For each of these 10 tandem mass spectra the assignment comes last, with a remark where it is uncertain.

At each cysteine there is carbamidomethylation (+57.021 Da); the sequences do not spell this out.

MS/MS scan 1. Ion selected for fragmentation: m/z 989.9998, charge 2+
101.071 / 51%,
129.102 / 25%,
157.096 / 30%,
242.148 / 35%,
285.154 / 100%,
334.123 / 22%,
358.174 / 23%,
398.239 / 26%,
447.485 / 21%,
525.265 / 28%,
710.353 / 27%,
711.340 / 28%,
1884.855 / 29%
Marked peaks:
- Q immonium, 101.07
- a1, 129.10
- b1, 157.10
- QL internal, 242.15
- b2, 285.15
- b3, 398.24
- y4, 525.27
- y6, 710.35
Best candidate: [Carbamyl]-LQLQQEMELLNAYQSK - toss-up, 40%

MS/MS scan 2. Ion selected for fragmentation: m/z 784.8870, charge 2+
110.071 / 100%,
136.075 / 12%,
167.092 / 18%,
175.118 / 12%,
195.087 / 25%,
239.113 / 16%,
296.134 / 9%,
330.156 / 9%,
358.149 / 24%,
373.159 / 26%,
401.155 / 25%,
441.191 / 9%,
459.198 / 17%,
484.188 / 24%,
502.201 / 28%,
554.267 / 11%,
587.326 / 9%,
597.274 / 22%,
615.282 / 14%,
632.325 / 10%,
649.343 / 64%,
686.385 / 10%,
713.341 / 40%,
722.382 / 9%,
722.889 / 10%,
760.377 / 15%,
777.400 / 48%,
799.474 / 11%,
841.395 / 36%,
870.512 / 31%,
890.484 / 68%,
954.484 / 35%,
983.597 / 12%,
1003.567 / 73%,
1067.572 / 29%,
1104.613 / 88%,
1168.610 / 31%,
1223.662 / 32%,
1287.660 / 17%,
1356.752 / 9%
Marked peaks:
- H immonium, 110.07
- Y immonium, 136.08
- GH-28 internal, 167.09
- y1, 175.12
- GH internal, 195.09
- HT internal, 239.11
- GHT internal, 296.13
- a3, 373.16
- b3, 401.16
- b4-18, 484.19
- b4, 502.20
- b5-18, 597.27
- b5, 615.28
- y5-64, 649.34
- y5, 713.34
- y6-64, 777.40
- y6, 841.40
- y7-64, 890.48
- y7, 954.48
- y8-64, 1003.57
- y8, 1067.57
- y9-64, 1104.61
- y9, 1168.61
- y10-18, 1287.66
Best candidate: [Carbamyl]-YGHTLIQPFM[Oxidation]FR - likely, 80%

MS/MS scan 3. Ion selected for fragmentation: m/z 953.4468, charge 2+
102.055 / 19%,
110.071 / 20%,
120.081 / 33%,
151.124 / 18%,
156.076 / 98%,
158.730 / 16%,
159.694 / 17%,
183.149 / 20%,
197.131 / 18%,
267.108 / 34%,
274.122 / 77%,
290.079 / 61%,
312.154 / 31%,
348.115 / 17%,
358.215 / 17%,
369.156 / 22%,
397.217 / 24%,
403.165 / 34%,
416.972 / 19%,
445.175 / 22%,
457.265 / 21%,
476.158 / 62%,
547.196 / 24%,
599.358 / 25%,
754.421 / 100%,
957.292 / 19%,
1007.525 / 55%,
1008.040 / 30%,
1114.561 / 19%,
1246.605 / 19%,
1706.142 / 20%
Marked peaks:
- E immonium, 102.06
- H immonium, 110.07
- F immonium, 120.08
- y1, 156.08
- y2-17, 267.11
- b2, 274.12
- CE internal, 290.08
- y3, 397.22
- b3, 403.17
- CEW internal, 476.16
- CEWA internal, 547.20
- y6, 754.42
- y10, 1246.61
Best candidate: ICEWAFESEPLFLQH - very likely, 90%
Mods: only the fixed ones; Backbone bonds with an ion: 6 of 14; From protein: Pogo transposable element with ZNF domain (POGZ, Q7Z3K3)

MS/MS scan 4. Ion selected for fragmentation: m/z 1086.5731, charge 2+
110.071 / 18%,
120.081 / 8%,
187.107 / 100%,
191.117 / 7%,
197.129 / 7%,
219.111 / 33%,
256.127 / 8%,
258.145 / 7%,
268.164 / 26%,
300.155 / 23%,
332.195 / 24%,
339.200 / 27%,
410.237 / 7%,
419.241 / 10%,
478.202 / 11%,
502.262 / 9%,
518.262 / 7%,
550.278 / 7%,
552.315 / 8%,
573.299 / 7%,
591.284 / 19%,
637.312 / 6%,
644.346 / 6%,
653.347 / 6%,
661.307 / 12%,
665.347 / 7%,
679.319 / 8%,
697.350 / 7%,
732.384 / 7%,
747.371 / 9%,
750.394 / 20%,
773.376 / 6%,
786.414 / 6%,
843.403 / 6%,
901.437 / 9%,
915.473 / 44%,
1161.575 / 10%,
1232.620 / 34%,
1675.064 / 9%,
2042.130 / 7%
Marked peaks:
- F immonium, 120.08
- y2, 187.11
- a2, 191.12
- b2, 219.11
- PSA internal, 256.13
- y3, 258.15
- APV internal, 268.16
- LAD internal, 300.16
- b3, 332.20
- AAPV internal, 339.20
- PVAAA internal, 410.24
- PSAFV internal, 502.26
- b5, 518.26
- PSAFVA internal, 573.30
- b8, 773.38
- b12, 1161.58
- b13, 1232.62
Best candidate: AFLADPSAFVAAAPVAAATTAAPA - very likely, 90%
Mods: none; Backbone bonds with an ion: 8 of 23; From protein: Large ribosomal subunit protein uL10 (RPLP0, P05388)

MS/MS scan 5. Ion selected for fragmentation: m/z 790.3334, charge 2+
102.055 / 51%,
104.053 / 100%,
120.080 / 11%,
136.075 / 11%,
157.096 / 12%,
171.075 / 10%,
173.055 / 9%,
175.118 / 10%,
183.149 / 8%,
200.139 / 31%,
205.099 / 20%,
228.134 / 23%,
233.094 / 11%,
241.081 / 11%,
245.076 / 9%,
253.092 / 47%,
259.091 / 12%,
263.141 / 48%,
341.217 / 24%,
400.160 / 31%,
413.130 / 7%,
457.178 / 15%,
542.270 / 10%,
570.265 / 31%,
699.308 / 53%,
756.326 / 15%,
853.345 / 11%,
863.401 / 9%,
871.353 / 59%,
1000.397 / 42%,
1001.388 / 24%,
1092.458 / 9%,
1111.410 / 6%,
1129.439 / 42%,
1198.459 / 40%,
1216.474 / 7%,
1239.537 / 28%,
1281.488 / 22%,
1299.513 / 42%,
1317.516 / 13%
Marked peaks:
- E immonium, 102.06
- M immonium, 104.05
- F immonium, 120.08
- GD internal, 173.06
- TM-28 internal, 205.10
- TM internal, 233.09
- EE-18 internal, 241.08
- DE internal, 245.08
- b2, 253.09
- EE internal, 259.09
- y2, 263.14
- b3, 400.16
- b4, 457.18
- a5, 542.27
- b5, 570.27
- b6, 699.31
- b7, 756.33
- b8-18, 853.35
- b8, 871.35
- b9, 1000.40
- b10, 1129.44
- b11-18, 1198.46
- b11, 1216.47
- b12-18, 1299.51
- b12, 1317.52
Best candidate: DHFGLEGDEESTML - near certain, 99%
Mods: none; Backbone bonds with an ion: 11 of 13; From protein: Talin-1 (TLN1, Q9Y490)

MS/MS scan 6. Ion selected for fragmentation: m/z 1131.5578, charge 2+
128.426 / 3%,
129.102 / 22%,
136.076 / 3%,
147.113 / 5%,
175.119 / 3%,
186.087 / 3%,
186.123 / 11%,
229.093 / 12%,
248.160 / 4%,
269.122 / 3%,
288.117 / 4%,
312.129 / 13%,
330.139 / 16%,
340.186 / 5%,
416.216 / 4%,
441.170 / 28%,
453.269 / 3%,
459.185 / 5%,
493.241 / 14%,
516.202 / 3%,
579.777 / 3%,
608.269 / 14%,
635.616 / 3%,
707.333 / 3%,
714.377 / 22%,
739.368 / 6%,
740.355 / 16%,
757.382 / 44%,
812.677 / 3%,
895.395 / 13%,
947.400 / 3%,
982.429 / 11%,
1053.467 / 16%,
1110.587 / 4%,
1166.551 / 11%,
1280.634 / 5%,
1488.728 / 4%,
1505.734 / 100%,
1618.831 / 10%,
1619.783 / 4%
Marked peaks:
- y1-18, 129.10
- y1, 147.11
- GK internal, 186.12
- b2, 229.09
- y2, 248.16
- TEG internal, 288.12
- b3-18, 312.13
- b3, 330.14
- IPE internal, 340.19
- TEGK internal, 416.22
- b4-18, 441.17
- IPEL internal, 453.27
- b4, 459.19
- y4, 493.24
- b5, 516.20
- y5, 608.27
- y6, 707.33
- b7-18, 739.37
- b7-17, 740.36
- b7, 757.38
- y8, 895.40
- y9, 982.43
- y10, 1053.47
- y11, 1166.55
- y14, 1505.73
- y15, 1618.83
Best candidate: [Carbamyl]-GQTEGKIPELLASGMVDNMTK - very likely, 90%
Mods: carbamylation on the N-terminus; Backbone bonds with an ion: 15 of 20; From protein: Leukocyte elastase inhibitor (SERPINB1, P30740)

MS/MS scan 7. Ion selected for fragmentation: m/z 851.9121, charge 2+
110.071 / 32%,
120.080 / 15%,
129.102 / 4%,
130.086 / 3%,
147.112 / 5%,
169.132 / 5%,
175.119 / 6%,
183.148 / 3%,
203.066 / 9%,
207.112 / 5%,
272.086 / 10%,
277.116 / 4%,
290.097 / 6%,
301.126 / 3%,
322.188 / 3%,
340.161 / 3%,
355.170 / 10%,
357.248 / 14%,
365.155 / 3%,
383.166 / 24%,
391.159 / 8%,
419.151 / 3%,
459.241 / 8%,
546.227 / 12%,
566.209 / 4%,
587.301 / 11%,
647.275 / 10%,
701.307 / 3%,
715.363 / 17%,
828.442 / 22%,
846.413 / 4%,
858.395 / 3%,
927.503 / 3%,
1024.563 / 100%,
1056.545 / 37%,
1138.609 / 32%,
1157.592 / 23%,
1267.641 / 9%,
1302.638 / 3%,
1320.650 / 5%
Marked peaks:
- H immonium, 110.07
- y1-18, 129.10
- y1-17, 130.09
- y1, 147.11
- a3, 355.17
- y3, 357.25
- b3-18, 365.16
- b3, 383.17
- b4, 546.23
- b5, 647.28
- y8, 846.41
- y10, 1056.55
- y11, 1157.59
- y12-18, 1302.64
- y12, 1320.65
Best candidate: [Carbamyl]-TTHYTPLACGSNPLK - long shot, 35%

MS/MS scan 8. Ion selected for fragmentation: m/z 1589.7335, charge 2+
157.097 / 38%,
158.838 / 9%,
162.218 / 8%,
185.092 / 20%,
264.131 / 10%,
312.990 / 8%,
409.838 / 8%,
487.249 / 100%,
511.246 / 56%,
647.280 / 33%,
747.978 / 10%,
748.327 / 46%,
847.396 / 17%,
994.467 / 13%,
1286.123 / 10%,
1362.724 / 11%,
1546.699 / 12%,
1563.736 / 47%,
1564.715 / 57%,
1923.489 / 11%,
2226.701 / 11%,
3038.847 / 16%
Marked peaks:
- a2, 157.10
- b2, 185.09
- b3-18, 264.13
- y4, 487.25
- b5, 511.25
- y5, 647.28
- y6, 748.33
- y7, 847.40
- y8, 994.47
- y15, 1563.74
Best candidate: SPPTQPSPASDSGSGYVPGSVSAAFVTCPNEK - very likely, 90%
Mods: only the fixed ones; Backbone bonds with an ion: 8 of 31; From protein: Protein CutA (CUTA, O60888)

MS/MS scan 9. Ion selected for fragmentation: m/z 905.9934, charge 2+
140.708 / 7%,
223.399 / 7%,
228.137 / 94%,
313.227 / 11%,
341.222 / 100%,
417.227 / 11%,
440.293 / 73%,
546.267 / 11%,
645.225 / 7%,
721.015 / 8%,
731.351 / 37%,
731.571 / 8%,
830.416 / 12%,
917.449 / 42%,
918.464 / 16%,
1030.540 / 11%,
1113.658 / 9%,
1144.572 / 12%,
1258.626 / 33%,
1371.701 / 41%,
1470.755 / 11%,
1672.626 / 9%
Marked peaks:
- b2, 228.14
- a3, 313.23
- b3, 341.22
- y3, 417.23
- b4, 440.29
- y4, 546.27
- y6, 731.35
- y7, 830.42
- y8, 917.45
- y9, 1030.54
- y10, 1144.57
- y11, 1258.63
- y12, 1371.70
- y13, 1470.76
Best candidate: [Carbamyl]-ALIVLNNLSVNAENQR - very likely, 90%
Mods: carbamylation on the N-terminus; Backbone bonds with an ion: 11 of 15; From protein: Armadillo repeat-containing X-linked protein 3 (ARMCX3, Q9UH62)

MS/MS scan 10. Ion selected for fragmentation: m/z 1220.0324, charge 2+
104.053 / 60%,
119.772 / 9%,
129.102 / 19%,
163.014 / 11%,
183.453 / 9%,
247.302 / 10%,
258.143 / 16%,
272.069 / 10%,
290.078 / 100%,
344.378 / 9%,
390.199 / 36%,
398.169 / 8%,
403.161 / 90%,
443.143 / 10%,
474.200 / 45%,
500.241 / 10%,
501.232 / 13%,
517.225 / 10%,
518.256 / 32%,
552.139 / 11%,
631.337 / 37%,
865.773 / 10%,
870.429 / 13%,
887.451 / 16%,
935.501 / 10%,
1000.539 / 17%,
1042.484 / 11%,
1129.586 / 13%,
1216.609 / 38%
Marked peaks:
- M immonium, 104.05
- y1-18, 129.10
- y2-18, 258.14
- b2-18, 272.07
- b2, 290.08
- y3, 390.20
- b3, 403.16
- b4, 474.20
- y4-18, 500.24
- y4-17, 501.23
- y4, 518.26
- y5, 631.34
- y7-17, 870.43
- y7, 887.45
- y8, 1000.54
- y9, 1129.59
- y10, 1216.61
Best candidate: [Carbamyl]-DMLAQCESNMSELQQLQNEK - very likely, 85%
Mods: carbamylation on the N-terminus; Backbone bonds with an ion: 10 of 19; From protein: Serine/threonine-protein kinase 10 (STK10, O94804)

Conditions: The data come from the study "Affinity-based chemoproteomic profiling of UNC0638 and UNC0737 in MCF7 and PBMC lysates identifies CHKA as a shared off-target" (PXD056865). The biological material was derived from Homo sapiens. Digestion: trypsin. The instrument in this experiment was Q Exactive. Note that fragments of known charge are reported as if singly charged.